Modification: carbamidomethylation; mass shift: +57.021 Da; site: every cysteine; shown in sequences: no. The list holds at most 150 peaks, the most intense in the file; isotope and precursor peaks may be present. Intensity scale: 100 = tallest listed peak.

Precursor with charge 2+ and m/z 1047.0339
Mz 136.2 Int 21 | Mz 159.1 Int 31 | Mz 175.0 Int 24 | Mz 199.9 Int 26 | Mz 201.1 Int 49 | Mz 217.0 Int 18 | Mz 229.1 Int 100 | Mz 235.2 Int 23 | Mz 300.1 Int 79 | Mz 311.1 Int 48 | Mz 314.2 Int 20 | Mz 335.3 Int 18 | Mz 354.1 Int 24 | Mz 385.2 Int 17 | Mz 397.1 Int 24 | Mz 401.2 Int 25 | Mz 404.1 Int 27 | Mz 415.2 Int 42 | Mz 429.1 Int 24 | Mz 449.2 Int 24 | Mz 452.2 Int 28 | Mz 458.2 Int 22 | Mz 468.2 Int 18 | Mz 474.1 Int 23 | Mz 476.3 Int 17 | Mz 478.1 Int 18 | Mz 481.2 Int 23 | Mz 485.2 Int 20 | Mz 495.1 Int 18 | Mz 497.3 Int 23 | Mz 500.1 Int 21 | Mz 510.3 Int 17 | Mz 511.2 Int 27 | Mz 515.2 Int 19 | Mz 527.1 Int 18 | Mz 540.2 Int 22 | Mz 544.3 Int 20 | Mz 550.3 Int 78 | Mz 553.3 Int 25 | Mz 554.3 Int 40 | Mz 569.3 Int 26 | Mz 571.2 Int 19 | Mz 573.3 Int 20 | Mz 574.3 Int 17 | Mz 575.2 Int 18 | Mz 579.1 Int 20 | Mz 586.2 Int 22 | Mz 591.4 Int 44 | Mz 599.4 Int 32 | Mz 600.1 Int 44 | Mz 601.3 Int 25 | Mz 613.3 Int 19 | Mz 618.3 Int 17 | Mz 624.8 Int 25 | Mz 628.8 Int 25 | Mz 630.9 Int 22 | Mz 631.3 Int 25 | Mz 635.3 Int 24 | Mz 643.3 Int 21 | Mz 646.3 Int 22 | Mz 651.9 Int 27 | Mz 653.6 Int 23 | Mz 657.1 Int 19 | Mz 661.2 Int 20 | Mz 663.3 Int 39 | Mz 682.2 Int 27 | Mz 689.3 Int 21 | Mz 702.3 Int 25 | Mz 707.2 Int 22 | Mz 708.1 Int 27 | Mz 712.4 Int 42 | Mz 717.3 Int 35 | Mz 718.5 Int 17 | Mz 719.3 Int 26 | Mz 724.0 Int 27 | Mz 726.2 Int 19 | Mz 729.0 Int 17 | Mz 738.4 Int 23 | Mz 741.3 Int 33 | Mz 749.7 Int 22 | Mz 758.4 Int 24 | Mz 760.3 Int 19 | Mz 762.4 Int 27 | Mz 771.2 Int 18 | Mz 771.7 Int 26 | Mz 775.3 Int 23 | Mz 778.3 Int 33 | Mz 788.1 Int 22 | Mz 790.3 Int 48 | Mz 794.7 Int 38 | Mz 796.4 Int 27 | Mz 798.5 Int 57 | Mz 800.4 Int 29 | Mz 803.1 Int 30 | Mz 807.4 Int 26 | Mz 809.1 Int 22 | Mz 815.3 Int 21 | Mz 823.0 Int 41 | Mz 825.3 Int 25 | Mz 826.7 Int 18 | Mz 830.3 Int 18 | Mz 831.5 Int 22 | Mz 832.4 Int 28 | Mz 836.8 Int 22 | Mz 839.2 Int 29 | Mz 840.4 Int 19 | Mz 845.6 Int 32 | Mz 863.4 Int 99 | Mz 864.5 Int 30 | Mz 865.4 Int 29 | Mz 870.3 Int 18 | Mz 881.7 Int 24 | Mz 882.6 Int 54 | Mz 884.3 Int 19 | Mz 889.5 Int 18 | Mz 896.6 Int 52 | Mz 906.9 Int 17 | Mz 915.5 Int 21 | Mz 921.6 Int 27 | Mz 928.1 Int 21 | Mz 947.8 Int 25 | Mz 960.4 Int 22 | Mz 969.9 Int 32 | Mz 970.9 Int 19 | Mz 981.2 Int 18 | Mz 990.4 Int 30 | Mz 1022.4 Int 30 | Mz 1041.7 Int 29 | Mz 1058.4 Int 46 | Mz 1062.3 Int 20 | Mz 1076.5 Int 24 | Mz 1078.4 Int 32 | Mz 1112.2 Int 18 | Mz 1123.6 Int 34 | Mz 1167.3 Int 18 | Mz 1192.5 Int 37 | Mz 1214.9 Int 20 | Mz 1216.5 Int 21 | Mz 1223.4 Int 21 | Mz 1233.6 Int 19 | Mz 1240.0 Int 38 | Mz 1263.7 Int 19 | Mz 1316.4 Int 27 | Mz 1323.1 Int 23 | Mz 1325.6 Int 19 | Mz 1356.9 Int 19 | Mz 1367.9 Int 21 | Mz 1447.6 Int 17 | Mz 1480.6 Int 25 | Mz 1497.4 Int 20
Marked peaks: 335.3 [y3 +TSK], 449.2 [y4 +N], 550.3 [y5 +T], 663.3 [y6 +L], 863.4 [y8 +SI], 1192.5 [y11 +DTI], 1263.7 [y12 +A], 229.1 [b2 +DI], 300.1 [b3 +A], 830.3 [b8], 646.3 [y6-NH3], 884.3 [b9-NH3], 201.1 [a2], 586.2 [a6], 864.5 [y8 M+1]
First choice: DIAVTNSEADTISILTNTSK - strong, 90%
Mods: none
Theoretical neutral mass: 2092.0536 Da
Explained intensity: 16%
Cleavages seen: 9 of 19
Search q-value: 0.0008
Taxon: Trichodesmium erythraeum

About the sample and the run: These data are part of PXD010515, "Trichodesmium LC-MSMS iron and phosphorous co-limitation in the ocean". Species: Trichodesmium erythraeum IMS101. Experimental condition: strain: IMS101. Digestion: trypsin. The experiment used Orbitrap Fusion as its mass spectrometer. Expect fragment mass errors of up to 0.5 m/z.